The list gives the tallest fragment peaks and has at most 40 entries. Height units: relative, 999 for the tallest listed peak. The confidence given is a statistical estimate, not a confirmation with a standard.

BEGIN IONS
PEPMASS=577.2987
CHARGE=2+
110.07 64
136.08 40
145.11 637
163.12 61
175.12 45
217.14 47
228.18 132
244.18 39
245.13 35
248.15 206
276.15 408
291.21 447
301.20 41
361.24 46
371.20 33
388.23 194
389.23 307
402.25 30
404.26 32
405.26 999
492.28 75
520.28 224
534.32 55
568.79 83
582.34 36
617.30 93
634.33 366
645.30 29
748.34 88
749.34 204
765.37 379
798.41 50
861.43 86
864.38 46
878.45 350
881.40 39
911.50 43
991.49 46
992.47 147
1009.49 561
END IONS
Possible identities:
  [iTRAQ4plex]-MLMNDNK[iTRAQ4plex], near certain
Mods: an iTRAQ 4-plex tag on the N-terminus and an iTRAQ 4-plex tag on K7 | Theoretical neutral mass: 1152.5875 Da | Mass error: -4.0 ppm | Taxon: Mus musculus | Residues whose order the peaks leave open: M3-D5
Labelled peaks: 291.21 y1; 405.26 y2; 765.37 y5; 878.45 y6; 276.15 b1; 389.23 b2; 749.34 b5; 388.23 y2-17; 748.34 y5-17; 861.43 y6-17; 248.15 a1; 361.24 a2; 492.28 a3; 568.79 p-17(2+); 217.14 internal LM-28; 245.13 internal LM; 145.11 tag ion

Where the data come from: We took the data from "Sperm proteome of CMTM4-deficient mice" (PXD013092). Taxon: Mus musculus. Experimental condition: material: sperm; itraq mix: Cmtm4 knockout and wild type. Protease: trypsin. Instrument of acquisition: Q Exactive.